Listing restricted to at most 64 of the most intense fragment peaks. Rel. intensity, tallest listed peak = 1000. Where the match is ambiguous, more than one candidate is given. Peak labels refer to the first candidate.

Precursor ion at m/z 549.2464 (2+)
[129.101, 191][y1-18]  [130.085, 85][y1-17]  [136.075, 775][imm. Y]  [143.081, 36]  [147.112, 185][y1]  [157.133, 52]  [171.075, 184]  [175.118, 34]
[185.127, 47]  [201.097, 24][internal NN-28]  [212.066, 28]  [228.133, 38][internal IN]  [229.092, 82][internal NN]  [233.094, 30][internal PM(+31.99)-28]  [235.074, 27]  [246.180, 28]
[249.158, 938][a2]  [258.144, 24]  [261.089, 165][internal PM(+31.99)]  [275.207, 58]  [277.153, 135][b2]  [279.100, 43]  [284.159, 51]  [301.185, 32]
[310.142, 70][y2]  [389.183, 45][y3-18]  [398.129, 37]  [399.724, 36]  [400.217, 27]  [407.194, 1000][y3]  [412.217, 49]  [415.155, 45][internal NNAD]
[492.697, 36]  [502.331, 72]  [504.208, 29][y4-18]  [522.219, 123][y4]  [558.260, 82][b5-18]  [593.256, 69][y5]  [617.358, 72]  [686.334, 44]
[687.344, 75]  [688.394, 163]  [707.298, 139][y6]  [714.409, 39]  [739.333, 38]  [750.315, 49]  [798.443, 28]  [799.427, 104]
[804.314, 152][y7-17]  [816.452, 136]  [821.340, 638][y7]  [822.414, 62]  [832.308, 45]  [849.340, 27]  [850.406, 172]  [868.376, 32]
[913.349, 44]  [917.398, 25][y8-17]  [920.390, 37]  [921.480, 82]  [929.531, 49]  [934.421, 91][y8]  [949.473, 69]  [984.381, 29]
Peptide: YINNADPM(+31.99)K, probability 90%
PTMs: dioxidation on M8
Calculated monoisotopic mass: 1096.4859 Da
Precursor error: -7.0 ppm
Explained intensity: 69%
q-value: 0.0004
Protein: Peptide chain release factor 3 (prfC, A5FIJ7)
Protein positions: 398-406
Taxon: Flavobacterium johnsoniae

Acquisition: The sample is from Flavobacterium johnsoniae UW101. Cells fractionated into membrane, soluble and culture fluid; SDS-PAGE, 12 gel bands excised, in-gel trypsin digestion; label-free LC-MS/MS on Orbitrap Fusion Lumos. Protease used: trypsin. These spectra were measured on Orbitrap Fusion Lumos.